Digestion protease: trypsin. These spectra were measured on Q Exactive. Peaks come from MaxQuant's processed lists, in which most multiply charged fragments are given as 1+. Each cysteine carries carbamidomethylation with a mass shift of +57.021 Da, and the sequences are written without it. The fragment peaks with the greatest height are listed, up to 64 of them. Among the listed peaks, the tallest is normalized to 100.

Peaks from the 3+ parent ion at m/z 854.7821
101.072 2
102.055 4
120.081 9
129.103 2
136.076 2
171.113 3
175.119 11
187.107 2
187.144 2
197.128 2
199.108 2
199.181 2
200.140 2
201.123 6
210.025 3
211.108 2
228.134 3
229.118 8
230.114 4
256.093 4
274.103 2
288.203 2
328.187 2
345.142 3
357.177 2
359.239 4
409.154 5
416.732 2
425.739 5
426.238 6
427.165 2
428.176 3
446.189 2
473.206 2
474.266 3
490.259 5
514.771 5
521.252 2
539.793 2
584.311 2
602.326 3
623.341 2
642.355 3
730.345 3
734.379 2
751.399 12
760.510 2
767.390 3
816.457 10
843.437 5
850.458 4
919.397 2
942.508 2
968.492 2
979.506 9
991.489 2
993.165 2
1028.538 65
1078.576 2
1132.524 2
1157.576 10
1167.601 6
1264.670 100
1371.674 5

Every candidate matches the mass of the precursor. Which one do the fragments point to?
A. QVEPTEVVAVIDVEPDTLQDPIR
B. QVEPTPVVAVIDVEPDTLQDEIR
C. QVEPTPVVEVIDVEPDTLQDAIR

It's C: QVEPTPVVEVIDVEPDTLQDAIR. The number of matched b and y ions is 4 for A, 6 for B and 16 for C.

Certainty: 0.99
Explained peaks: 1028.538 = y9, 751.399 = b7, 175.119 = y1, 1157.576 = y10, 816.457 = y7, 979.506 = b9, 229.118 = internal-VE, 201.123 = internal-VE-CO, 514.771 = y9++, 1371.674 = y12, 359.239 = y3, 102.055 = imm(E), 850.458 = b8, 474.266 = y4, 171.113 = internal-PT-CO, 228.134 = b2, 602.326 = y5, 1078.576 = b10, 357.177 = b3, 328.187 = internal-VVE, 584.311 = y5-H2O, 623.341 = internal-PTPVVE, 734.379 = b7-NH3, 197.128 = internal-PV, 211.108 = b2-NH3, 288.203 = y2, 101.072 = a1, 200.140 = a2, 199.108 = internal-PT